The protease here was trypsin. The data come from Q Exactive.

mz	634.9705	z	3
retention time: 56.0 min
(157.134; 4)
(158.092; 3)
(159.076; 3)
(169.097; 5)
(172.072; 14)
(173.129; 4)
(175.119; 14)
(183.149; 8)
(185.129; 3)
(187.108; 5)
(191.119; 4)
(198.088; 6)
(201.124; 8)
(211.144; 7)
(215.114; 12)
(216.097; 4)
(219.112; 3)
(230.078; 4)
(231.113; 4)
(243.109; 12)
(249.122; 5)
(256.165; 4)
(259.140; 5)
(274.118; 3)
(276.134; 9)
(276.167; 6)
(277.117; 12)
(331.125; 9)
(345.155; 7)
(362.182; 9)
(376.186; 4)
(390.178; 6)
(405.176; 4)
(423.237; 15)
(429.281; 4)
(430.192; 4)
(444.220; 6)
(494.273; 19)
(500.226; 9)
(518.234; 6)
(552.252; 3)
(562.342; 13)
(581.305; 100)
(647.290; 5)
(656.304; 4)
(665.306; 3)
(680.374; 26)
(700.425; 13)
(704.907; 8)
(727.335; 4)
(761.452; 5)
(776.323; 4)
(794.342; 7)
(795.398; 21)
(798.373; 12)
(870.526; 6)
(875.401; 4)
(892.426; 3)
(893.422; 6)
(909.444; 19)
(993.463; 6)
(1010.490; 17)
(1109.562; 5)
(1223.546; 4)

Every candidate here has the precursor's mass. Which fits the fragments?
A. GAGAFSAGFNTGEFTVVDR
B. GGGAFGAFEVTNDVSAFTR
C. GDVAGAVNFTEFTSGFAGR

Which one? B, GGGAFGAFEVTNDVSAFTR. b and y ion matches: 1 for A, 17 for B and 1 for C.

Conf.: very high
Fragment assignments:
ion	m/z
y1-NH3	158.09
SA internal	159.08
VS-H2O internal	169.10
b3	172.07
VT-CO internal	173.13
y1	175.12
VS internal	187.11
AF-CO internal	191.12
TN-H2O internal	198.09
VT internal	201.12
a4	215.11
TN internal	216.10
AF internal	219.11
ND internal	230.08
FT-H2O internal	231.11
b4	243.11
FT internal	249.12
y2-NH3	259.14
GAF internal	276.13
y2	276.17
FE internal	277.12
TND internal	331.13
a5	362.18
FEV internal	376.19
b5	390.18
GAFE internal	405.18
y3	423.24
VTND internal	430.19
y4	494.27
b7-H2O	500.23
b7	518.23
y5	581.31
b8-H2O	647.29
b8	665.31
y6	680.37
b9	794.34
y7	795.40
b10-H2O	875.40
b10	893.42
y8	909.44
y9-NH3	993.46
y9	1010.49
y10	1109.56